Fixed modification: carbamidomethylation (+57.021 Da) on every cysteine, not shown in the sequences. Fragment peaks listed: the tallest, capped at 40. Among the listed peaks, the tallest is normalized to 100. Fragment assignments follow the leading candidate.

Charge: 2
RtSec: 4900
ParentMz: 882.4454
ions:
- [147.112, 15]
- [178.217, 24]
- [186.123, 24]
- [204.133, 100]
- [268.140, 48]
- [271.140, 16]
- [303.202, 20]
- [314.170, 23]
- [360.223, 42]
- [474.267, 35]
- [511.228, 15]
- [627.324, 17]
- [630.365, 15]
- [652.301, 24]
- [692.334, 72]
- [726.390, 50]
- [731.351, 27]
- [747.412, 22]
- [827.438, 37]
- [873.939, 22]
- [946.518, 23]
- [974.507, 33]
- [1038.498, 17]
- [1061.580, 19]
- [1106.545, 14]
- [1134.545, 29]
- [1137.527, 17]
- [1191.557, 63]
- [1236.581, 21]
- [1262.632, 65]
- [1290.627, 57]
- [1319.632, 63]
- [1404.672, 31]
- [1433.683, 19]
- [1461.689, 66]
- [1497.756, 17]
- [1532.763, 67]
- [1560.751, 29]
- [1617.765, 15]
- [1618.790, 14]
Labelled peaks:
147.11	y1
204.13	y2
303.20	y3
360.22	y4
474.27	y5
1038.50	y10
268.14	b2
627.32	b5
726.39	b6
827.44	b7
974.51	b8
1134.55	b9
1191.56	b10
1290.63	b11
1404.67	b12
1461.69	b13
731.35	b13++
1560.75	b14
1617.77	b15
186.12	y2-H2O
511.23	b4-NH3
1106.55	a9
1262.63	a11
1532.76	a14
873.94	p-NH3++
271.14	GVN internal
Possible sequences: {"[Gln->pyro-Glu]-QRPYVVTFCGVNGVGK": 0.99}
Modifications: cyclisation to pyroglutamate on the N-terminus; Error: -3.5 ppm; Bonds covered: 12 of 15; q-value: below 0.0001; Residues the ladder does not order: Q1-R2, P3-V5

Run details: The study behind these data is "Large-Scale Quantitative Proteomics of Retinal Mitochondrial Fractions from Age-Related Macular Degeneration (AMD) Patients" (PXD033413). The sample material stems from Homo sapiens. Sample conditions: material: retinal pigment epithelium, organelle-enriched fraction; clinical group: no AMD (Minnesota Grading System stage 1). Proteins were proteolysed with trypsin. MS/MS acquired on Orbitrap Fusion Lumos.